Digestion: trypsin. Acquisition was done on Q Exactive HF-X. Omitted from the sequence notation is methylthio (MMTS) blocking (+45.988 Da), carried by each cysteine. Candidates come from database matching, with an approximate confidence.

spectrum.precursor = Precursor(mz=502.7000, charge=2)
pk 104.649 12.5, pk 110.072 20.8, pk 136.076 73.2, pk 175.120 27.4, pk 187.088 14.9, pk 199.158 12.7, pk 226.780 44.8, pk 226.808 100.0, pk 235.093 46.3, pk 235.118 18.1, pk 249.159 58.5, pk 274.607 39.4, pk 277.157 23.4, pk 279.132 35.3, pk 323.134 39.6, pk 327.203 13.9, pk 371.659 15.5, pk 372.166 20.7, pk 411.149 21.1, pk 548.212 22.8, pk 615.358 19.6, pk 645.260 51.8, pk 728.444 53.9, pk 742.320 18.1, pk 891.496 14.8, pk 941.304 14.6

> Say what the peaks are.
175.120: y1 +R, 411.149: y3 +CS, 548.212: y4 +H, 274.607: y4++, 645.260: y5 +P, 323.134: y5++, 742.320: y6 +P, 371.659: y6++, 235.093: a2, 110.072: imm(H)

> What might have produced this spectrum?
{"CLPPHCSR": "secure, 99%"}

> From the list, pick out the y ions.
y1, y3, y4, y5 and y6.